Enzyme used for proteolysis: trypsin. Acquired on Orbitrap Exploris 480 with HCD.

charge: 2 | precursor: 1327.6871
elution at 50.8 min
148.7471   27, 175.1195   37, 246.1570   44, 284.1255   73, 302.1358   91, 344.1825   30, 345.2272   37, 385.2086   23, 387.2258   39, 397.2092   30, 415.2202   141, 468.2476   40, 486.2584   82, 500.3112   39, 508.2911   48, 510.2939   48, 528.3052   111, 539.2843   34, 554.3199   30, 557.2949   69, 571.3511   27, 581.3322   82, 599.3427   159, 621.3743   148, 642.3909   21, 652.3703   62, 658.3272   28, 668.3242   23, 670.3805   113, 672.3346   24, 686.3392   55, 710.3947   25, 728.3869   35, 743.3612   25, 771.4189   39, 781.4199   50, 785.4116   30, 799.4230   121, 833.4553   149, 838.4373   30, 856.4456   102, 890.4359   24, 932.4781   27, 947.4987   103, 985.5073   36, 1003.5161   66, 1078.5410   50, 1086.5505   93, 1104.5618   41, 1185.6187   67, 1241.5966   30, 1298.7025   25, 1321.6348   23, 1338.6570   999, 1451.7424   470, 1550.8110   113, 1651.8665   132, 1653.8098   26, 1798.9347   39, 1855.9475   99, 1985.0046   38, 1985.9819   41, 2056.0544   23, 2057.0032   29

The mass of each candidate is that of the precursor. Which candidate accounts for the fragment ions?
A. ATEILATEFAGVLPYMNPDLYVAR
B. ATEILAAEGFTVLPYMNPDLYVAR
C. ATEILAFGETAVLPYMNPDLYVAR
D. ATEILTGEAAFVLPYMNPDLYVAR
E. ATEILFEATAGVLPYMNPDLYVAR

Candidate B. Counting the matched b and y ions gives 18 for A, 25 for B, 19 for C, 16 for D and 16 for E.

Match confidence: secure, 99%
Peak labels: 175.1195: y1, 246.1570: y2, 345.2272: y3, 508.2911: y4, 621.3743: y5, 833.4553: y7, 947.4987: y8, 1078.5410: y9, 1241.5966: y10, 1338.6570: y11, 1451.7424: y12, 1550.8110: y13, 1651.8665: y14, 1798.9347: y15, 1855.9475: y16, 1985.0046: y17, 302.1358: b3, 415.2202: b4, 528.3052: b5, 599.3427: b6, 670.3805: b7, 799.4230: b8, 856.4456: b9, 1003.5161: b10, 1104.5618: b11, 1321.6348: y11-NH3, 284.1255: b3-H2O, 397.2092: b4-H2O, 510.2939: b5-H2O, 581.3322: b6-H2O, 652.3703: b7-H2O, 781.4199: b8-H2O, 838.4373: b9-H2O, 985.5073: b10-H2O, 1086.5505: b11-H2O, 1185.6187: b12-H2O, 1298.7025: b13-H2O, 387.2258: a4, 500.3112: a5, 571.3511: a6, 344.1825: internal TEI, 385.2086: internal LAAE